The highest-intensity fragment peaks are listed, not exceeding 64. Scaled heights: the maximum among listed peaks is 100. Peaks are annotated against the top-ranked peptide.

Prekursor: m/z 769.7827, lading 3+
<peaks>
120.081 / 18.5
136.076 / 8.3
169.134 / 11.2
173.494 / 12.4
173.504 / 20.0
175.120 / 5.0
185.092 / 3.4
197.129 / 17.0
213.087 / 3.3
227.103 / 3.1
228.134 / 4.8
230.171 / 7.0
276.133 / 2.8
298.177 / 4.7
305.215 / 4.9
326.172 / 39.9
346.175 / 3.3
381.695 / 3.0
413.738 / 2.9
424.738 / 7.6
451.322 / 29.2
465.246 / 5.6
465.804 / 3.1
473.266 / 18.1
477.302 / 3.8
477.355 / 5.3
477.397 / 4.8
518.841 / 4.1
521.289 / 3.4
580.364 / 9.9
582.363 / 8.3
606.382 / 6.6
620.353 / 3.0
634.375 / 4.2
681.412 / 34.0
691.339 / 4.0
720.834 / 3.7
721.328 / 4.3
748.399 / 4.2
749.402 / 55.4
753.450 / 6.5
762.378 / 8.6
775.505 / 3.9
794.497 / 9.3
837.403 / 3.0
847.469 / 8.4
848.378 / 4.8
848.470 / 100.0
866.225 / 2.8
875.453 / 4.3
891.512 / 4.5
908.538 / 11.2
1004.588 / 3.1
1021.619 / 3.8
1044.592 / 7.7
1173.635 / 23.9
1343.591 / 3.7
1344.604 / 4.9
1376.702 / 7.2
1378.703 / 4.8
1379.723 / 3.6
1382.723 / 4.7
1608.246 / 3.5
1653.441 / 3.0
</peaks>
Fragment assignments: internal VP-CO (169.134), internal VP (197.129), internal LN (228.134), intact tag (305.215), internal PVE (326.172), y1 (451.322), b2 (521.289), y2 (580.364), a3 (606.382), b3 (634.375), y3 (681.412), b4 (749.402), y4 (794.497), b5 (848.470), y5-NH3 (891.512), y5 (908.538), y6-NH3 (1004.588), y6 (1021.619), b7 (1044.592), b8 (1173.635)
Peptide: [TMTpro]-SELDVPVEILNITEK[TMTpro]
Estimated confidence: almost certain
Mods: a TMTpro tag on the N-terminus and a TMTpro tag on K15; Bonds covered: 12 of 14; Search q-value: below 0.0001; Neutral mass: 2306.326 Da

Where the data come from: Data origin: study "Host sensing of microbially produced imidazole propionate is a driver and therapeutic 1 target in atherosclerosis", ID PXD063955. The sample derives from Mus musculus. The protease here was trypsin. MS2 spectra: HCD, acquired on Orbitrap Fusion.